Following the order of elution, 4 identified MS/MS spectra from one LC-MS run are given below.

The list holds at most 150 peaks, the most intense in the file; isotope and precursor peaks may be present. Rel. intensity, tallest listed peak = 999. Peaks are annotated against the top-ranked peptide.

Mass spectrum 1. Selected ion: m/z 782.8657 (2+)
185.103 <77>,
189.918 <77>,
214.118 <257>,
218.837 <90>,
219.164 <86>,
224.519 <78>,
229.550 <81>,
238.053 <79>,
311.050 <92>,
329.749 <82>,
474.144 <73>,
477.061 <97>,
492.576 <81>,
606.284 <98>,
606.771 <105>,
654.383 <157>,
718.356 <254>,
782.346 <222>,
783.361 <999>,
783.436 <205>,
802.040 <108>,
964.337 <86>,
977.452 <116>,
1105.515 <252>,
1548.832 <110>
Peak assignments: 606.28 y6, 977.45 y9, 1105.52 y10, 214.12 b2
Plausible peptides: {"VNVM[+15.9949]QEELSAGESR": "90%"}
Modifications: oxidation on M4 | Calculated mass: 1563.7199 Da | Measured neutral mass: 1563.717 Da

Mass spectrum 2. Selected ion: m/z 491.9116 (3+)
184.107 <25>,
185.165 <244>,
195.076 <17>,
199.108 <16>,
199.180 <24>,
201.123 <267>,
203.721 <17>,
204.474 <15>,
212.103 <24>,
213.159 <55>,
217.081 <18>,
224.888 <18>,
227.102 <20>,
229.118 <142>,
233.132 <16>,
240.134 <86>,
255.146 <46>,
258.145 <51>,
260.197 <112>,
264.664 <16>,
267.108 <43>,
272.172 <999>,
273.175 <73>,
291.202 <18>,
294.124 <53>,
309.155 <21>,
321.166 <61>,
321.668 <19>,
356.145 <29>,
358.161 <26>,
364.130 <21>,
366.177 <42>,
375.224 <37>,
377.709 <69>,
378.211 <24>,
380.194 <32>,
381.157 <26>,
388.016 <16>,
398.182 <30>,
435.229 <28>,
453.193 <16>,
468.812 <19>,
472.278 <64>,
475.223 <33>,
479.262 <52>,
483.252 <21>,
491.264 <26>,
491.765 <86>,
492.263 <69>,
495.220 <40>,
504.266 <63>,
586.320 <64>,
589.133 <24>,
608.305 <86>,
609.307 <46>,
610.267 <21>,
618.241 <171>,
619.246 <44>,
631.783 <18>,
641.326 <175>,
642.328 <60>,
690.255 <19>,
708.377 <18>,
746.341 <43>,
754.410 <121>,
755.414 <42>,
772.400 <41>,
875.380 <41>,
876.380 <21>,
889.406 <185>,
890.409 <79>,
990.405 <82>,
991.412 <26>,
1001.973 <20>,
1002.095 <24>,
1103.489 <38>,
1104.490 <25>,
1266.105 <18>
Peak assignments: 272.17 y2, 889.41 y7, 213.16 b2, 255.15 y2-NH3, 185.17 a2, 356.15 int PEE, 358.16 int LDE, 618.24 int PEEFD, 273.18 y2 13C, 619.25 int PEEFD 13C, 890.41 y7 13C
Plausible peptides: {"VLDEKPEEFDPR": "85%"}
Modifications: none | Calculated mass: 1472.7147 Da | Measured neutral mass: 1472.713 Da
Probably co-isolated: DLIHEVEK, charge 2, m/z 491.76; its peaks: 229.12 b2, 375.22 y3, 479.26 b4, 504.27 y4, 608.31 b5, 641.33 y5, 754.41 y6

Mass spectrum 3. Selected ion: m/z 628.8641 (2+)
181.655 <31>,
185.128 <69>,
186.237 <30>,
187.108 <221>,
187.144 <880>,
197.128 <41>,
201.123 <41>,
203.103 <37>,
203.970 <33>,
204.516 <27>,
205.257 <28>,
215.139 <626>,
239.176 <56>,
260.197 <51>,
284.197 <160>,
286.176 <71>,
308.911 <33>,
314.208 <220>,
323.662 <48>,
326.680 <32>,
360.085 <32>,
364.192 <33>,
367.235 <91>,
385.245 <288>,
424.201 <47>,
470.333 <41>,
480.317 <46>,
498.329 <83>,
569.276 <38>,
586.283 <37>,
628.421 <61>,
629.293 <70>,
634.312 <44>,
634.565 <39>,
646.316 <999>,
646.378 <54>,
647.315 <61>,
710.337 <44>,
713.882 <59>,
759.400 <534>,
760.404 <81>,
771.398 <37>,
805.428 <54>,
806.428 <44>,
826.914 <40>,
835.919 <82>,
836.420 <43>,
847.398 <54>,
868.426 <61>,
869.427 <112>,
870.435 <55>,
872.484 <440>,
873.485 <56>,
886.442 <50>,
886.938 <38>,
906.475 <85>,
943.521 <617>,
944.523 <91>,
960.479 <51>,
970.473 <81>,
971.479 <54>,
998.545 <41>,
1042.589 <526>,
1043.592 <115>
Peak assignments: 646.32 y6, 323.66 y6²⁺, 759.40 y7, 872.48 y8, 943.52 y9, 1042.59 y10, 215.14 b2, 314.21 b3, 385.25 b4, 498.33 b5, 197.13 b2-H2O, 367.24 b4-H2O, 480.32 b5-H2O, 187.14 a2, 470.33 a5, 185.13 int AI, 284.20 int IVA, 647.32 y6 13C, 760.40 y7 13C, 873.49 y8 13C, 944.52 y9 13C, 1043.59 y10 13C
Plausible peptides: {"TIVAIIPSTGER": "90%"}
Modifications: none | Calculated mass: 1255.7136 Da | Measured neutral mass: 1255.714 Da

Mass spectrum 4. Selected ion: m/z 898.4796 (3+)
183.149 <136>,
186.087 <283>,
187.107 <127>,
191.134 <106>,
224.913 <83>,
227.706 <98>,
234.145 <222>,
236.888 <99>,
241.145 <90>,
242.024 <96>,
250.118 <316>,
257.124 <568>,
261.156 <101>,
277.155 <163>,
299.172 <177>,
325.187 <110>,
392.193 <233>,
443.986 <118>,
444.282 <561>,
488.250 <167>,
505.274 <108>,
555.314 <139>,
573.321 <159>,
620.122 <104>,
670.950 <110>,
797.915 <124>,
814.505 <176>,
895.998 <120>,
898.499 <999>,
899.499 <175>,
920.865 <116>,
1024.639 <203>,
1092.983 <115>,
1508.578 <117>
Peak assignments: 234.15 y2, 444.28 y4, 573.32 y5, 814.51 y7, 1024.64 y9, 257.12 b3, 555.31 y5-H2O, 299.17 int GQI, 325.19 int NPL
Plausible peptides: {"AANYLSVGQIYLM[+15.9949]DNPLLKEPLSK": "90%"}
Modifications: oxidation on M13 | Calculated mass: 2692.4146 Da | Measured neutral mass: 2692.417 Da

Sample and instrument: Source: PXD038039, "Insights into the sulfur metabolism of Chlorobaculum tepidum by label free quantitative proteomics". The material is from Chlorobaculum tepidum TLS. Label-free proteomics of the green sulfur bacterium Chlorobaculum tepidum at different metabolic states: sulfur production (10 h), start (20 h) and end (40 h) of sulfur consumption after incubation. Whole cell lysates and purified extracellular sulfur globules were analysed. Sample conditions: material: whole cell lysate; time: 40 hours post incubation. Digestion of the proteins employed trypsin. Fragmentation = HCD.